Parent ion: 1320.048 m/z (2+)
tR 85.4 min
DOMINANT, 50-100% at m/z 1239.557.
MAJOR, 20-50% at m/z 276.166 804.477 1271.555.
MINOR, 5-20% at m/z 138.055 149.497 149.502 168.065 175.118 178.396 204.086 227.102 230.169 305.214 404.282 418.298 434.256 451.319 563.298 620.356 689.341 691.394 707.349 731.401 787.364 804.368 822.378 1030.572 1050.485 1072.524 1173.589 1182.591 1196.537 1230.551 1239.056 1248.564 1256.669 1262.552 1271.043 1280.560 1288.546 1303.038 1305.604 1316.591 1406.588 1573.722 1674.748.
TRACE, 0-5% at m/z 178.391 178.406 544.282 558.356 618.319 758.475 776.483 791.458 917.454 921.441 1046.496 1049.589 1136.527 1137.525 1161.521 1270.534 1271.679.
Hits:
1) (tmtpro)-EEGS(ph)DIEDEDM(ox)EELLNDTR | confident, 99%
Modifications: a TMTpro tag on the N-terminus, phosphorylation on S4 and oxidation on M11
Molecular formula: C96[13C]7H165N24[15N]2O50PS
Share of listed intensity explained: 22%
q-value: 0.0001
From protein: ATP-dependent RNA helicase DDX55 (DDX55, Q8NHQ9)
Protein positions: 541-559
Fragment matches:
175.118 y_1+
276.166 y_2+
618.319 y_5+
731.401 y_6+
1136.527 y_9+
434.256 b_1+
563.298 b_2+
1072.524 y_9-CH4SO+
1316.591 y_11-CH4SO+
689.341 b_4-H3PO4+
804.368 b_5-H3PO4+
917.454 b_6-H3PO4+
1046.496 b_7-H3PO4+
1161.521 b_8-H3PO4+
305.214 cleaved tag
1137.525 y_9+ M+1

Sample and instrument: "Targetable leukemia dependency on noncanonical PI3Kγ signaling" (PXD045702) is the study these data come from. The material is from Homo sapiens. Recorded for this sample: extract: phosphopeptide enrichment (Fe-NTA). Cleavage enzyme: trypsin. Instrument and fragmentation method: Orbitrap Fusion Lumos, HCD.